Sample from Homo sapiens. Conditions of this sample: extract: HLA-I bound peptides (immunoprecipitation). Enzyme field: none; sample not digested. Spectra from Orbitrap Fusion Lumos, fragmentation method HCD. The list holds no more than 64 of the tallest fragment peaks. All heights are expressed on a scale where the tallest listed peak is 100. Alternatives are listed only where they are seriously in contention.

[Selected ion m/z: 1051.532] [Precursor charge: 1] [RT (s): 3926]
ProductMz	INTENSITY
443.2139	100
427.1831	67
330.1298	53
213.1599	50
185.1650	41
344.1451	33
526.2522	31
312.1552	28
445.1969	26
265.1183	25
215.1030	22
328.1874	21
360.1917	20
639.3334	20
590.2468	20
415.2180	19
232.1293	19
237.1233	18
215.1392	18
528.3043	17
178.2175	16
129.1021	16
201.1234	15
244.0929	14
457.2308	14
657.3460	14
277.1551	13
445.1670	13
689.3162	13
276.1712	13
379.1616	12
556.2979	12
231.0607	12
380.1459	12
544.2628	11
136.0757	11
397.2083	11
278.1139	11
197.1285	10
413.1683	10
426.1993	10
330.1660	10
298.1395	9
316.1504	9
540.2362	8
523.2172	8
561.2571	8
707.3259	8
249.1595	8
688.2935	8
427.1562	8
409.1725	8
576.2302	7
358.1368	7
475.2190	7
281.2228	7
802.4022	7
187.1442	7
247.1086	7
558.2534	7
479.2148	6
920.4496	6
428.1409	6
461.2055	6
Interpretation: IVDDITYNV, near certain
PTMs: none | Molecular formula: C47H74N10O17 | Calculated monoisotopic mass: 1050.5233 Da | Backbone bonds with an ion: 6 of 8 | Source protein: Fibronectin (FN1, P02751) | Protein positions: 519-527 | Residues the ladder does not order: I1-V2, N8-V9
Fragment annotation: y2 +NV 232.13, b2 +IV 213.16, b3 +D 328.19, b4 +D 443.21, b5 +I 556.30, b6 +T 657.35, y4-NH3 479.21, y6-NH3 707.33, b6-H2O 639.33, b7-H2O 802.40, a2 185.17, a4 415.22, a5 528.30, int DIT-H2O 312.16, int VDD 330.13, int DIT 330.17, int DDI 344.15, int TYN 379.16, Y immonium 136.08